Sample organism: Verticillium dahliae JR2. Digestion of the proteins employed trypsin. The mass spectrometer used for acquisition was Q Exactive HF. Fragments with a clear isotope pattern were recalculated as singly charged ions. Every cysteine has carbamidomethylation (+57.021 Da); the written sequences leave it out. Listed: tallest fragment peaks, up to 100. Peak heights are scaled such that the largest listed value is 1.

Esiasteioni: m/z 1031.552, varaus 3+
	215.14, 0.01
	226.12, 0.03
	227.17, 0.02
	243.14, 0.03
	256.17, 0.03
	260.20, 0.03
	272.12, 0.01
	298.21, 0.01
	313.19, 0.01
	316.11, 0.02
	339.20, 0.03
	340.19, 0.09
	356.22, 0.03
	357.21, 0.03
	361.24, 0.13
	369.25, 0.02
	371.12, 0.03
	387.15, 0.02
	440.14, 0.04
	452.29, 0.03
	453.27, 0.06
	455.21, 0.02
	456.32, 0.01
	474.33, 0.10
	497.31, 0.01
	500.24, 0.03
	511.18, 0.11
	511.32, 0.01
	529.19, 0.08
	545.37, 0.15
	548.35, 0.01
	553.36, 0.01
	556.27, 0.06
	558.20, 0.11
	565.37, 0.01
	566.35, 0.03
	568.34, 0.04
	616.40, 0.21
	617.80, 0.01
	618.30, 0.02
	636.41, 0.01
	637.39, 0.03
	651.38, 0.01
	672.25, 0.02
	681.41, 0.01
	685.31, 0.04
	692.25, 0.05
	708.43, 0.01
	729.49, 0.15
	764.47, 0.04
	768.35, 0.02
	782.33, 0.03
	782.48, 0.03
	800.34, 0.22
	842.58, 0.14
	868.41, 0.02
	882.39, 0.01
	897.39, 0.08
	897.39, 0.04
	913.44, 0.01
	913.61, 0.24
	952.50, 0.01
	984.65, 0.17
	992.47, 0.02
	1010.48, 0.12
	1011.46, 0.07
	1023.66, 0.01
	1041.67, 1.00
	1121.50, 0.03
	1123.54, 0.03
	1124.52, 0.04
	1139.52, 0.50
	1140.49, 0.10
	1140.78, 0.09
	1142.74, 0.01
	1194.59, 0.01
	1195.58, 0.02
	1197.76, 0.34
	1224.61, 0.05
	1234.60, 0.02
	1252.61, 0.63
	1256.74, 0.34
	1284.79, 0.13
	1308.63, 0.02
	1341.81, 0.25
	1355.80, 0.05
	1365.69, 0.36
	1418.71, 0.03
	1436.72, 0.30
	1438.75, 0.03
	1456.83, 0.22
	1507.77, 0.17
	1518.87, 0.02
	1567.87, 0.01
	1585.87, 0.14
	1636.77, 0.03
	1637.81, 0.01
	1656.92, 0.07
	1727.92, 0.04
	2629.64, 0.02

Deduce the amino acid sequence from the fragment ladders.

Precursor neutral mass is 3091.634 Da (m/z 1031.552, charge state 3+).

Stepping through the y ions from the C-terminus, beginning from water plus a proton (19.018):
y2 260.20: +241.18 = a gap that could be K + L/I
y3 361.24: +101.04 = T
y4 474.33: +113.09 = L/I
y5 545.37: +71.04 = A
y6 616.40: +71.03 = A
y7 729.49: +113.09 = L/I
y8 842.58: +113.09 = L/I
y9 913.61: +71.03 = A
y10 984.65: +71.04 = A
y11 1041.67: +57.02 = G
y(n) 1197.76: +156.09 = a gap that could be R, or G + V
y(n) 1284.79: +87.03 = S
y(n) 1341.81: +57.02 = G
y(n) 1456.83: +115.02 = D
y(n) 1585.87: +129.04 = E
y(n) 1656.92: +71.05 = A
Step from the last y ion to MH+: 1435.72 = a gap, left open

b series, N-terminal residue first, counted from a proton (1.007):
b2 243.14: +242.13 = a gap that could be E + L/I, or K + N
b(n) 556.27: +313.13 = a gap, left open
b(n) 685.31: +129.04 = E
b(n) 800.34: +115.03 = D
b(n) 897.39: +97.05 = P
b(n) 1010.48: +113.09 = L/I
b(n) 1139.52: +129.04 = E
b(n) 1252.61: +113.09 = L/I
b(n) 1365.69: +113.08 = L/I
b(n) 1436.72: +71.03 = A
b(n) 1507.77: +71.05 = A

These singly charged ions give only part of the sequence: [242.13][313.13]EDPLELLAAEDGS[156.09]GAALLAALT[241.18]. Mass does not tell L from I, so L stands for either.

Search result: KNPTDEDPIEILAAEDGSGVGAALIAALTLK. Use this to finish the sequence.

KN weighs 242.138, for the gap of 242.13.
PTD weighs 313.127, for the gap of 313.13.
GV weighs 156.090, for the gap of 156.09.
LK weighs 241.179, for the gap of 241.18.
The peptide's calculated mass is 3091.629 Da.

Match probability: 99%
Peak assignments:
- y2, 260.20
- y3, 361.24
- y4, 474.33
- y5, 545.37
- y6, 616.40
- y7, 729.49
- y8, 842.58
- y9, 913.61
- y10, 984.65
- y11, 1041.67
- y13, 1197.76
- y14, 1284.79
- y15, 1341.81
- y16, 1456.83
- y17, 1585.87
- y18, 1656.92
- b2, 243.14
- b5, 556.27
- b6, 685.31
- b7, 800.34
- b8, 897.39
- b9, 1010.48
- b10, 1139.52
- b11, 1252.61
- b12, 1365.69
- b13, 1436.72
- b14, 1507.77
- y4-H2O, 456.32
- y11-H2O, 1023.66
- y17-H2O, 1567.87
- b2-NH3, 226.12
- b7-H2O, 782.33
- b9-H2O, 992.47
- b10-H2O, 1121.50
- b11-H2O, 1234.60
- b11-H2O²⁺, 617.80
- b13-H2O, 1418.71
- a11, 1224.61
- int LT, 215.14
- int IL, 227.17
- int LAA, 256.17
- int AAE, 272.12
- int ILA, 298.21
- int GAAL, 313.19
- int AED, 316.11
- int PIE, 340.19
- int IEI, 356.22
- int AALT, 357.21
- int ILAA, 369.25
- int AAED, 387.15
- int PIEI, 453.27
- int PTDED, 558.20
- int PIEIL, 566.35
- int PIEILA, 637.39
- b11-H2O²⁺ iso1, 618.30